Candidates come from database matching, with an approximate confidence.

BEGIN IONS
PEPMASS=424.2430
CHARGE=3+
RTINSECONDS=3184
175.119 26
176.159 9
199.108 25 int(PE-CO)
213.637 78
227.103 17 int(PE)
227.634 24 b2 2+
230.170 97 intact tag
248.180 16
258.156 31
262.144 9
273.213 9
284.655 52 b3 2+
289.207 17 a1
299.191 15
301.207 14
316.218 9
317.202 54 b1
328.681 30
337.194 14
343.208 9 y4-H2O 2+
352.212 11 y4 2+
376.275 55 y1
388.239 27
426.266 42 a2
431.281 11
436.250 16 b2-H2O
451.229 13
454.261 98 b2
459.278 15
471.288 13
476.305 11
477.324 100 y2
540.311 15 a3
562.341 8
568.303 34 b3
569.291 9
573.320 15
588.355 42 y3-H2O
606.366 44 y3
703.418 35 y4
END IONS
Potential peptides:
  (+229.16)-SHNPETK(+229.16) (prob. 99%)
Modified residues: a TMT 6/10/11-plex tag on the N-terminus and a TMT 6/10/11-plex tag on K7 | Theoretical neutral mass: 1269.7083 Da | Precursor error: -0.9 ppm | Intensity explained: 67% | Backbone bonds with an ion: 6 of 6 | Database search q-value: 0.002 | Cleavage: one end was not made by the enzyme | Residues whose order the peaks leave open: none

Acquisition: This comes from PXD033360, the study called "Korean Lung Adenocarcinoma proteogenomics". Material from Homo sapiens was analysed. Sample conditions: material: lung tissue; clinical group: never-smoker lung adenocarcinoma without EGFR or ALK alteration; extract: tryptic peptides, high-pH reversed-phase fraction, global proteome; fraction: 6. Proteins were subjected to digestion with trypsin. Instrument = Q Exactive; fragmentation = HCD.